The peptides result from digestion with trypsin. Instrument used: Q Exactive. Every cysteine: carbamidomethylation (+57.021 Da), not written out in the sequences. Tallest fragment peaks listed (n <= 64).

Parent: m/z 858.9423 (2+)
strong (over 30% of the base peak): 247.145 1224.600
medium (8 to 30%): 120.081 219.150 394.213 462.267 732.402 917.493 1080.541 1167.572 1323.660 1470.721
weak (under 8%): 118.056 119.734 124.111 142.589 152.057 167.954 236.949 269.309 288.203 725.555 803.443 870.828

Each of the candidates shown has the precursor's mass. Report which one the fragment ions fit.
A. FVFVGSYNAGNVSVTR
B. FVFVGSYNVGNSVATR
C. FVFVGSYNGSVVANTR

A

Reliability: confident, 99%
Labelled peaks: 120.081 -> immonium F | 219.150 -> a2 | 247.145 -> b2 | 394.213 -> b3 | 462.267 -> y4 | 732.402 -> y7 | 803.443 -> y8 | 917.493 -> y9 | 1080.541 -> y10 | 1167.572 -> y11 | 1224.600 -> y12 | 1323.660 -> y13 | 1470.721 -> y14